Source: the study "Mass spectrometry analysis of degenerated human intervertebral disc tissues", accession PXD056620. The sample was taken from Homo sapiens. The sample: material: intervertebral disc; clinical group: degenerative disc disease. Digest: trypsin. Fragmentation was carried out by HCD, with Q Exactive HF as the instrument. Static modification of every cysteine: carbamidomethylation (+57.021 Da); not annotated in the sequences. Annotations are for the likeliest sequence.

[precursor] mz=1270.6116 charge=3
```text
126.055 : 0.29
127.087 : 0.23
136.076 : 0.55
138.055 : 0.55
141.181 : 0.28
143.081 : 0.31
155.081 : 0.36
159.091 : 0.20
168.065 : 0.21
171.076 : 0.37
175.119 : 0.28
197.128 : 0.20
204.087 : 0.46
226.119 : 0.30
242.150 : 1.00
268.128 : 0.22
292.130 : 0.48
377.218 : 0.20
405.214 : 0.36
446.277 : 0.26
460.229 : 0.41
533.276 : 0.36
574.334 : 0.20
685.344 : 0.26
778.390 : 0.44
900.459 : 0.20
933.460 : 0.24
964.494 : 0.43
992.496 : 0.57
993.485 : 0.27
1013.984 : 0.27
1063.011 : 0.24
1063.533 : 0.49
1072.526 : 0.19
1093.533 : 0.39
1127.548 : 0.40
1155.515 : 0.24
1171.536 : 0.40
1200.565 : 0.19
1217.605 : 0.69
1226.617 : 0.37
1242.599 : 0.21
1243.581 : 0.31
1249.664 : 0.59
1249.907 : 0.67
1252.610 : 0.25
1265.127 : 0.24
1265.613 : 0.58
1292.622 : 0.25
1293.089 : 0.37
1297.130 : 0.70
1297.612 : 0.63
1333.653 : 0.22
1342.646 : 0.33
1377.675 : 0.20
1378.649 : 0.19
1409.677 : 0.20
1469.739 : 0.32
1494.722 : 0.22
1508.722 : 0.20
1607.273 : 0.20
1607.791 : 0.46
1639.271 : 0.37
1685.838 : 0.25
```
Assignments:
| m/z | ion |
|---|---|
| 242.150 | b3 |
| 1297.130 | y23 2+ |
| 1217.605 | b11 |
| 1297.612 | b12-NH3 |
| 992.496 | b9 |
| 136.076 | Y immonium |
| 292.130 | internal YQ |
| 778.390 | y6 |
| 964.494 | y8 |
| 460.229 | internal PQPH |
| 1127.548 | y9 |
| 1226.617 | y10 |
| 1639.271 | y29 2+ |
| 405.214 | b4 |
| 533.276 | b5 |
| 1469.739 | y13 |
| 143.081 | b2 |
| 226.119 | internal QP |
| 685.344 | internal PQPHPQ |
| 446.277 | y3 |
| 1292.622 | b24 2+ |
| 1685.838 | y15 |
| 1063.011 | b19 2+ |
| 933.460 | b17 2+ |
| 1333.653 | b25-NH3 2+ |
| 377.218 | a4 |
| 1377.675 | y25-CH4SO 2+ |
| 159.091 | W immonium |
| 574.334 | y4 |
| 1409.677 | y25 2+ |
| 1200.565 | b11-NH3 |
| 1072.526 | b10-NH3 |
Possible identities: {"AAVYQPQPHPQPPPYGHCVTDSGVVYSVGM(ox)QWLK": "90%"}
Mods: oxidation on M30
Elemental formula: C173H253N45O49S2
Theoretical neutral mass: 3808.8130 Da
Mass error: -0.0 ppm
Observed mass: 3808.813 Da
Order not shown by the fragments: P6-H9, P10-Q11, P12-H17, C18-V19, T20-D21, S22-V24, S27-V28, G29-M30, W32-K34